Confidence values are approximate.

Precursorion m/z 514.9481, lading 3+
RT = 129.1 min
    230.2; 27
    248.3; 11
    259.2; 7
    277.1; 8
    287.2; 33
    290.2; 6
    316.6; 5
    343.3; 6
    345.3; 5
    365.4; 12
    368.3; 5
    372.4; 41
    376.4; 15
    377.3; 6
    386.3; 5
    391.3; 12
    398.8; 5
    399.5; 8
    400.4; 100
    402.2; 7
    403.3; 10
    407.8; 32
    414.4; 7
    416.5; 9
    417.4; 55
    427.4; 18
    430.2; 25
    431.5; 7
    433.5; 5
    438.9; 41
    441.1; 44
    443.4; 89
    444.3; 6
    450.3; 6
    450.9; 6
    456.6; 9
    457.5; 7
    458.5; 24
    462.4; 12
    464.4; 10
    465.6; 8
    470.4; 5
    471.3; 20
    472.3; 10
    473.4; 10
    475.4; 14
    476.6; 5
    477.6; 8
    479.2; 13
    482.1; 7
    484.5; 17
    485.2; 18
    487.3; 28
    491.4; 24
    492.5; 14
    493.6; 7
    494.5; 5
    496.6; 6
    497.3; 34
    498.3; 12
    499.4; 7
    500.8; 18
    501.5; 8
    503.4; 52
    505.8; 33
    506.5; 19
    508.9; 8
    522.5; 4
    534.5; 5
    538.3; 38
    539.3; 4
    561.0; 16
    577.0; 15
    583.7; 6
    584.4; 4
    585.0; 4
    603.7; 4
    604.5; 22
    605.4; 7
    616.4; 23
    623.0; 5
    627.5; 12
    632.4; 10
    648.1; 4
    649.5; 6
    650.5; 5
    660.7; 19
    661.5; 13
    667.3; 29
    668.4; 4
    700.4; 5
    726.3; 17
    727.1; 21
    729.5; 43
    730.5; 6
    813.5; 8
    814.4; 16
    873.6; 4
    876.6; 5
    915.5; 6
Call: [+229.1629]-TTLALFEFTDR
Estimated probability: 0.90
PTMs: a TMT 6/10/11-plex tag on the N-terminus
Chemical formula: C68[13C]4H112N15[15N]O21
Calculated monoisotopic mass: 1541.8292 Da
Matched intensity: 23%
Protein's organism: Homo sapiens
Neutral mass: 1541.822 Da
Stretches of unproven order: T1-A4, D10-R11
Annotation: 503.4 = b7 2+; 729.5 = b5; 438.9 = b6 2+; 538.3 = y4; 407.8 = y6 2+; 667.3 = y5; 616.4 = b4; 814.4 = y6; 577.0 = b8 2+; 365.4 = b5 2+; 391.3 = y3; 627.5 = b9 2+; 464.4 = y7 2+; 730.5 = b5 M+1; 290.2 = y2; 876.6 = b6; 668.4 = y5 M+1; 539.3 = y4 M+1

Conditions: The biological material was derived from Homo sapiens. Cleaved with trypsin. Spectra were acquired by CID fragmentation; the instrument was Orbitrap Fusion Lumos. The fragment scans are low resolution (about ±0.5 m/z).